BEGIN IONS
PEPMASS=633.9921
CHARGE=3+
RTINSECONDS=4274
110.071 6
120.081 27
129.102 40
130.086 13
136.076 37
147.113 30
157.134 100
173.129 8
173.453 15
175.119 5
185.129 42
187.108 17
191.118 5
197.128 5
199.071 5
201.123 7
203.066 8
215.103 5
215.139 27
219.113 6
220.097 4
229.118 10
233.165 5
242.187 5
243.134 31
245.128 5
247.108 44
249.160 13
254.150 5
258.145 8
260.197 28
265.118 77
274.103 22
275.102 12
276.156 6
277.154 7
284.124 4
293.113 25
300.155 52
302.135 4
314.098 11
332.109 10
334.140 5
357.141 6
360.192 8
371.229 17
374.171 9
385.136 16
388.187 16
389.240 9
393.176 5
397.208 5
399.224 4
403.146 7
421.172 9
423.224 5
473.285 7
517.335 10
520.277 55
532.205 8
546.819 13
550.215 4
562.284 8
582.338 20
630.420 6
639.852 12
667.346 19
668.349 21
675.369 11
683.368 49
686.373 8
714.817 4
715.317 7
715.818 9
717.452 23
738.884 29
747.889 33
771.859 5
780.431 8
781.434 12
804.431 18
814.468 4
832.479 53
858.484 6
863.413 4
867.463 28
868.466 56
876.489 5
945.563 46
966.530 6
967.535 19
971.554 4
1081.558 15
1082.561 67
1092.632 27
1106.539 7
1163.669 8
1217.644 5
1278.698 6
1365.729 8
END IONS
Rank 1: EYLESDAFLDSLKELK
Confidence: fair
Close rivals: EYLESDAFLDSLKEIK - speculative
Matched peaks for the leading candidate: 120.08 Imm-F, 129.10 y1-H2O, 130.09 y1-NH3, 136.08 Imm-Y, 147.11 y1, 242.19 y2-H2O, 260.20 y2, 265.12 a2, 274.10 internal-SDA, 275.10 b2-H2O, 293.11 b2, 314.10 internal-ESD-H2O, 332.11 internal-ESD, 334.14 internal-DAF, 371.23 y3-H2O, 388.19 b3-H2O, 389.24 y3, 403.15 internal-ESDA, 421.17 internal-SDAF, 473.29 y8(2+), 517.34 y4, 546.82 y9(2+), 582.34 y10(2+), 630.42 y5, 639.85 y11(2+), 683.37 y12(2+), 717.45 y6, 738.88 y13-H2O(2+), 747.89 y13(2+), 804.43 y14(2+), 814.47 y7-H2O, 832.48 y7, 945.56 y8, 1092.63 y9, 1163.67 y10, 1278.70 y11, 1365.73 y12

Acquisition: Species in the dataset: Sulfurospirillum multivorans and Sulfurospirillum cavolei NBRC 109482. Sample details: material: cells; extract: crude extract, short SDS gel cleanup. Protease: trypsin. MS instrument: Orbitrap Fusion | fragmentation: HCD.